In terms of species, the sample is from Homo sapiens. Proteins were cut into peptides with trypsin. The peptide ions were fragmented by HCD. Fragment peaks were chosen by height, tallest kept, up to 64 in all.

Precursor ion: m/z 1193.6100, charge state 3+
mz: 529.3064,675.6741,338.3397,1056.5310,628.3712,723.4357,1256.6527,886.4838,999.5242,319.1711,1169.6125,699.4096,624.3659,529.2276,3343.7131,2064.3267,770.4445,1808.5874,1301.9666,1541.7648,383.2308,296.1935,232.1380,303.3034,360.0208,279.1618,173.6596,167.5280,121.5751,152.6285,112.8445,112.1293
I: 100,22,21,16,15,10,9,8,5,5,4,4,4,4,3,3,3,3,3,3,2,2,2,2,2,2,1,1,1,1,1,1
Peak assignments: 529.3064 y5, 1056.5310 y11, 628.3712 y6, 723.4357 b8, 1256.6527 y13, 886.4838 b9, 999.5242 y10, 319.1711 y3, 1169.6125 b12, 699.4096 y7, 624.3659 b7, 770.4445 y8, 1541.7648 y16, 296.1935 int(PVV), 232.1380 y2
Likeliest peptide: LSPVVGAVYGPELYAASSFQADVSLGNDAAVPLSGR with an M+1 precursor, fairly confident
Molecular formula: C160H249N41O52
Theoretical neutral mass: 3576.8100 Da
Bond coverage: 14 of 35
Species: Homo sapiens
Order not fixed by the main ion series: L1-A7, G10-E12, L13-Q20, A21-V23, S24-L25, N27-D28, P32-L33, G35-R36